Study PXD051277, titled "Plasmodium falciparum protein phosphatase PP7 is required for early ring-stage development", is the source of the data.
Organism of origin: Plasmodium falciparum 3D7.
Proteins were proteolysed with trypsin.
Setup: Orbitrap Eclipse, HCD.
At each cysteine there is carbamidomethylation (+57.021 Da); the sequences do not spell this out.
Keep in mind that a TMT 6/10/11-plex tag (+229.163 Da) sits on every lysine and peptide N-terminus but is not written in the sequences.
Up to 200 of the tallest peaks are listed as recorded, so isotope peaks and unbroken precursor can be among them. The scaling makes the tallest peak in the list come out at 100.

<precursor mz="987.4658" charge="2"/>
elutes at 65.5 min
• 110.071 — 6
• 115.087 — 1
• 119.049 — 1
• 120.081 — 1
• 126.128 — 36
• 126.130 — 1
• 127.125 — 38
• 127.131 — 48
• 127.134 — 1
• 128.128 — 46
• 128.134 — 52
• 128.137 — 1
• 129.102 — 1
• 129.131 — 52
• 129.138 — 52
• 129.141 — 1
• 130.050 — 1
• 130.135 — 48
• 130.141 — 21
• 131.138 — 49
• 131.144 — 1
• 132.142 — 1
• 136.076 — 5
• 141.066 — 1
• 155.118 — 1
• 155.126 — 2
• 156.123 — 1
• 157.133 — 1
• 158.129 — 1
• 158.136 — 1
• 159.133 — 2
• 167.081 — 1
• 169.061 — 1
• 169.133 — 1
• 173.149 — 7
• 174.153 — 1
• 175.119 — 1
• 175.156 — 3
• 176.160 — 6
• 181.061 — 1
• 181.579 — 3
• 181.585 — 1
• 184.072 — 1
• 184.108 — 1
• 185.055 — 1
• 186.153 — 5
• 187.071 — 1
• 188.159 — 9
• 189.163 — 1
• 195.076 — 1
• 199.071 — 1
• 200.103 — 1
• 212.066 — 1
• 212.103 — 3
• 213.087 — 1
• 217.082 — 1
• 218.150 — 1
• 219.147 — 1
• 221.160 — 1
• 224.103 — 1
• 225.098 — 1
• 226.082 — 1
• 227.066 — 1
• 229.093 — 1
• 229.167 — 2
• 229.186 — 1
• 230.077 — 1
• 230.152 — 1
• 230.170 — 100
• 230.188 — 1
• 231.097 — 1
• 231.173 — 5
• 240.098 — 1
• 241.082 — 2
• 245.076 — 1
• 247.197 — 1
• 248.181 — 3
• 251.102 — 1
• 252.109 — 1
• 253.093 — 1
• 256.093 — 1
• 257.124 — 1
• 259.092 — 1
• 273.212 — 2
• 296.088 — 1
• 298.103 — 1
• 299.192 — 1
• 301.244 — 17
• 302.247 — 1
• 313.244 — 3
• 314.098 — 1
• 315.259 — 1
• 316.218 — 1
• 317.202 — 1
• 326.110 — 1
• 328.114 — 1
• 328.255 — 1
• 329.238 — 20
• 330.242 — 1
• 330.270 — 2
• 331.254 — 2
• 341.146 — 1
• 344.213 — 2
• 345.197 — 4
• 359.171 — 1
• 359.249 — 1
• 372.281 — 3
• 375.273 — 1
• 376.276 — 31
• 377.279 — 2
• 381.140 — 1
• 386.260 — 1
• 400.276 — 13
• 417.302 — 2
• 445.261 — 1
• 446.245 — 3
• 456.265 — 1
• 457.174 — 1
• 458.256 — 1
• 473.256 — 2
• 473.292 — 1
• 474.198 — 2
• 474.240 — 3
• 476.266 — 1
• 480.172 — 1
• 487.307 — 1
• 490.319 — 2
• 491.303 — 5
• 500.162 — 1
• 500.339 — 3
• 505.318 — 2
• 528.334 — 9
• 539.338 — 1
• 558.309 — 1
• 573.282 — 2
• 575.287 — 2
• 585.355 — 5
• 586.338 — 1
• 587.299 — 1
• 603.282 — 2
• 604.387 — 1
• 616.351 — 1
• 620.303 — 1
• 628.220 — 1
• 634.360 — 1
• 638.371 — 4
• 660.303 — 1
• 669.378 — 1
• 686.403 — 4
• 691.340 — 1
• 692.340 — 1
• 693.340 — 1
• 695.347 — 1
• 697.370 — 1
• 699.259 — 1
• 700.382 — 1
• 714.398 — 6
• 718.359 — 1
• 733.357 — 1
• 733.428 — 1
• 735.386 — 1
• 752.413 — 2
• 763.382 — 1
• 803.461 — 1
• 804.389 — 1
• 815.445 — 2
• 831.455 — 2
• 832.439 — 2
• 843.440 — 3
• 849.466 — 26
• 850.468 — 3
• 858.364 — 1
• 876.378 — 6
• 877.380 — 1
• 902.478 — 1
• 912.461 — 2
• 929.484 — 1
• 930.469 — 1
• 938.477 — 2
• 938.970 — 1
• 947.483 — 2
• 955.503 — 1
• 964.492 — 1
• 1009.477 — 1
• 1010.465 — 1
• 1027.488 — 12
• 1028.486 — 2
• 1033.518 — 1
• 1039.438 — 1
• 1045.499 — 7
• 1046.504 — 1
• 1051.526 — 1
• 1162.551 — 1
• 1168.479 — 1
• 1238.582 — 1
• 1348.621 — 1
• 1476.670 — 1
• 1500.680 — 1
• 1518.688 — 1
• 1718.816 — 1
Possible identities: {"VAQGEES(ph)DPNFDK": "near certain, 99%"}
PTMs: phosphorylation on S7; Molecular formula: C76[13C]8H131N18[15N]2O32P; Error: -0.7 ppm; Matched intensity: 81%; Cleavages seen: 12 of 12; Protein: Profilin (Pfn, Q8I2J4); Position in protein: 38-50; Cleavage: one end was not made by the enzyme; Order taken from the database: none
Explained peaks: imm. F 120.081, tag reporter 126.128, tag reporter 126.130, tag reporter 127.125, tag reporter 127.131, tag reporter 127.134, tag reporter 128.128, tag reporter 128.134, tag reporter 128.137, tag reporter 129.131, tag reporter 129.138, tag reporter 129.141, tag reporter 130.135, tag reporter 130.141, tag reporter 131.138, tag reporter 131.144, tag reporter M+1 132.142, GE-H2O internal 169.061, PN-CO internal 184.108, GE internal 187.071, AQ internal 200.103, PN internal 212.103, DP internal 213.087, intact tag 230.170, EE-CO internal 231.097, intact tag M+1 231.173, EE-H2O internal 241.082, AQG internal 257.124, EE internal 259.092, a(1) 301.244, a(1) M+1 302.247, b(1) 329.238, b(1) M+1 330.242, PNF internal 359.171, y(1)-NH3 359.249, a(2) 372.281, y(1) 376.276, y(1) M+1 377.279, b(2) 400.276, y(2)-H2O 473.292, DPNF internal 474.198, y(6)-NH3++ 474.240, y(2) 491.303, a(3) 500.339, b(3) 528.334, b(4) 585.355, y(3) 638.371, a(5) 686.403, b(5)-NH3 697.370, b(5) 714.398, y(4)-NH3 735.386, y(4) 752.413, a(6) 815.445, y(5)-H2O 831.455, y(5)-NH3 832.439, b(6) 843.440, y(5) 849.466, y(5) M+1 850.468, b(7)-H3PO4 912.461, prec-H3PO4++ 938.477, y(6) 964.492, b(8)-H3PO4 1027.488, b(8)-H3PO4 M+1 1028.486, y(7)-H3PO4 1033.518, y(8)-H3PO4 1162.551, b(10)-H3PO4 1238.582, y(10)-H3PO4 1348.621, y(11)-H3PO4 1476.670, b(12)-H3PO4 1500.680